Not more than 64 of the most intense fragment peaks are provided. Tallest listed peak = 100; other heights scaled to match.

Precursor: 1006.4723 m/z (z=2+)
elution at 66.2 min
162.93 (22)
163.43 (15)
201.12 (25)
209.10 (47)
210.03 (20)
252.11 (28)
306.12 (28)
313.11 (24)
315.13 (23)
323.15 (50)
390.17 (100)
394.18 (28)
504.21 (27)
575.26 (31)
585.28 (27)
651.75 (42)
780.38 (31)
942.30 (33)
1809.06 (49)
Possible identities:
#1 ISSGTDGSAAQSLYVANHAY (confidence 60%)
#2 something else (confidence 40%)
Peaks accounted for: 390.17 -> y_3, 504.21 -> y_4, 575.26 -> y_5, 201.12 -> b_2, 323.15 -> internal-ANH, 394.18 -> internal-ANHA

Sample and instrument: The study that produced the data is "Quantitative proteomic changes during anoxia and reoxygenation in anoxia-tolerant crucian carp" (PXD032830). Recorded for this sample: organism: Carassius carassius. Enzyme used for proteolysis: trypsin. Run on Q Exactive.